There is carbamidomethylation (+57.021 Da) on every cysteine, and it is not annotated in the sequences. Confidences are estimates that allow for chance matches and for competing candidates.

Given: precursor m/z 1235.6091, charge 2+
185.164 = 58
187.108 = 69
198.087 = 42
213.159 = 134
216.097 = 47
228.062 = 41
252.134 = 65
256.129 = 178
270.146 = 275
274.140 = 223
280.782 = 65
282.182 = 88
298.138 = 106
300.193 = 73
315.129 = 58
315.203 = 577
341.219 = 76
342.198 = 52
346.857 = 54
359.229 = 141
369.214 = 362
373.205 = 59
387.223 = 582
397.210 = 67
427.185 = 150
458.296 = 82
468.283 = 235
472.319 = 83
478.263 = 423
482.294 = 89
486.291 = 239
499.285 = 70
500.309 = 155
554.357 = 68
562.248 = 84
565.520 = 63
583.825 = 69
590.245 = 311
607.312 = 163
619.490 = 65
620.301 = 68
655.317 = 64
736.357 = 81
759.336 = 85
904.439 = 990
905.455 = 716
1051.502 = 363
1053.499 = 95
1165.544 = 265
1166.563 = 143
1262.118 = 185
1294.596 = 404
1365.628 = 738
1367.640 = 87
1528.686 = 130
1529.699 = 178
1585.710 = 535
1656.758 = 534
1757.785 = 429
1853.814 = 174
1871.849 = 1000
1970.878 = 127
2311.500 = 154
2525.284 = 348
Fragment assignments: 315.203 [y3 +PAK], 478.263 [y4 +Y], 607.312 [y5 +E], 736.357 [y6 +E], 904.439 [y8 +PA], 1051.502 [y9 +F], 1165.544 [y10 +N], 1294.596 [y11 +E], 1365.628 [y12 +A], 1528.686 [y13 +Y], 1585.710 [y14 +G], 1656.758 [y15 +A], 1757.785 [y16 +T], 1871.849 [y17 +N], 1970.878 [y18 +V], 387.223 [b4], 500.309 [b5 +L], 1853.814 [y17-H2O], 270.146 [b3-H2O], 369.214 [b4-H2O], 482.294 [b5-H2O], 359.229 [a4], 185.164 [VL-CO internal], 187.108 [SV internal], 198.087 [NT-H2O internal], 213.159 [VL internal], 216.097 [NT internal], 256.129 [SSV-H2O internal], 274.140 [SSV internal], 282.182 [SVL-H2O internal], 298.138 [PAE internal], 300.193 [SVL internal], 315.129 [AEN internal], 590.245 [PAEEY internal], 1529.699 [y13 13C]
Suggested sequence: ISSVLVNTAGYAENFPAEEYPAK
ID confidence: confident, 99%
Mods: none; Chemical formula: C112H168N26O37; Calculated monoisotopic mass: 2469.2064 Da; Precursor mass error: -1.1 ppm; Matched intensity: 74%; Protein match: D-arabinitol 2-dehydrogenase [ribulose-forming] (ARD, A0A1D8PPB1); Position in protein: 109-131; Neutral mass: 2469.204 Da

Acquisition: The biological material was derived from Candida albicans. Proteolysis was carried out with trypsin. Run on Q Exactive.